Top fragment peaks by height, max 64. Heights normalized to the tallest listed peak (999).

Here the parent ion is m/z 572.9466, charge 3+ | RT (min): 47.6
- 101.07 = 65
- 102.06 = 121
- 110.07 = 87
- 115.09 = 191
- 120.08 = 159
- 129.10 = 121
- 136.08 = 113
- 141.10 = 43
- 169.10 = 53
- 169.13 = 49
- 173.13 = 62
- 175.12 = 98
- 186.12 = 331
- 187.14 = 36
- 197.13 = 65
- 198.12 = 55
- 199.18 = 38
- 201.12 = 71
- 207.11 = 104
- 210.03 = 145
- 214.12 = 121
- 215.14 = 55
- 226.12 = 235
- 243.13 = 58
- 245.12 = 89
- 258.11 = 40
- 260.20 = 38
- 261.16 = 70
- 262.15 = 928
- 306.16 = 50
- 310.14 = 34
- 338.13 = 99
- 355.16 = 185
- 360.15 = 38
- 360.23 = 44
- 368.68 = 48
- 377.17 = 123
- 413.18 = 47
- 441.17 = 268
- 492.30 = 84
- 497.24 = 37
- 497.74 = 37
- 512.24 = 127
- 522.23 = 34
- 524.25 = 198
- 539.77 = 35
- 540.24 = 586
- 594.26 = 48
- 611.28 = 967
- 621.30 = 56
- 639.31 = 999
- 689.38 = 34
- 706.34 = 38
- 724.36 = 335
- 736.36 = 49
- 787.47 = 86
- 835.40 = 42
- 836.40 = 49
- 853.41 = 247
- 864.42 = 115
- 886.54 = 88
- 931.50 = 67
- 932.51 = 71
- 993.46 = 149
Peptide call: DSTHVVPQEISFDSR
Confidence in the match: 99%
Modifications: none | Elemental formula: C73H113N21O27 | Theoretical neutral mass: 1715.8115 Da | Precursor error: +3.8 ppm | Intensity explained: 77% | Cleavages seen: 11 of 14 | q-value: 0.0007 | Precursor neutral mass: 1715.818 Da | Residues whose order the peaks leave open: D1-H4
Peak identities: y1 at 175.12; y2 at 262.15; y3 at 377.17; y4 at 524.25; y5 at 611.28; y6 at 724.36; y7 at 853.41; y9^2+ at 539.77; b4 at 441.17; b5 at 540.24; b6 at 639.31; b7 at 736.36; b7^2+ at 368.68; b8 at 864.42; b9 at 993.46; b9^2+ at 497.24; y2-NH3 at 245.12; y3-NH3 at 360.15; y5-NH3 at 594.26; y6-H2O at 706.34; y7-H2O at 835.40; b5-H2O at 522.23; b6-H2O at 621.30; a4 at 413.18; a5 at 512.24; internal VP-CO at 169.13; internal IS-CO at 173.13; internal VP at 197.13; internal PQ-CO at 198.12; internal IS at 201.12; internal EI-CO at 215.14; internal PQ at 226.12; internal EI at 243.13; internal QE at 258.11; internal PQE at 355.16; imm(Q) at 101.07; imm(E) at 102.06; imm(H) at 110.07; imm(F) at 120.08; b9^2+ iso1 at 497.74

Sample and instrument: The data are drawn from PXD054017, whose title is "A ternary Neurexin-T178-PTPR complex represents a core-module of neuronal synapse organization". The study's record names Mus musculus and Rattus norvegicus. The sample: genotype: T178B knockdown (shRNA); treatment: affinity purification with anti-PTPRS; method: Q Exactive HF-X, HCD top25. The digestion used trypsin.